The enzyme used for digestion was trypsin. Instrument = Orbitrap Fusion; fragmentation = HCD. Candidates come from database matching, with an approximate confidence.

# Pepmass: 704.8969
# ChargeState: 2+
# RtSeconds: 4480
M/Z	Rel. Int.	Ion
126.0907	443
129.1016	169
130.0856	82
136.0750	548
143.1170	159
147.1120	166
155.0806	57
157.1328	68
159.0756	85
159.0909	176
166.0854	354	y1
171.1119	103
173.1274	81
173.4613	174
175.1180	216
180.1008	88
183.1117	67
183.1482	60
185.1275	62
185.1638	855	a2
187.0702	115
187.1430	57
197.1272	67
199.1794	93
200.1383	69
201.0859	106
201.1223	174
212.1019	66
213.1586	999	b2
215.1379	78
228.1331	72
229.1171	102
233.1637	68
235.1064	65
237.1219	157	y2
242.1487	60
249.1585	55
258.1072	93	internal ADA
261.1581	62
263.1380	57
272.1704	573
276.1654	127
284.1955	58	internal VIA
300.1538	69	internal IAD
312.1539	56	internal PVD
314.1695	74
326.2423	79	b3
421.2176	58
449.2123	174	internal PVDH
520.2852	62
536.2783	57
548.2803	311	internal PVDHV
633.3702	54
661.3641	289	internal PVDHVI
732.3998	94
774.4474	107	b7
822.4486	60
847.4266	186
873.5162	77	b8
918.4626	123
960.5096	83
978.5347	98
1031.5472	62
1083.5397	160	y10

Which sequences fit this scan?
1. IVLPVDHVIADAF (near certain)

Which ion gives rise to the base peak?
The identity of the m/z 213.1586 peak is b2: the first 2 residues (IV), charge 1+.

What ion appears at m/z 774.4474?
The peak at m/z 774.4474 is the ion b7, which here means the first 7 residues (IVLPVDH), charge 1+.

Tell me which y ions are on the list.
y1, y2 and y10.

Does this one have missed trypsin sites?
Zero.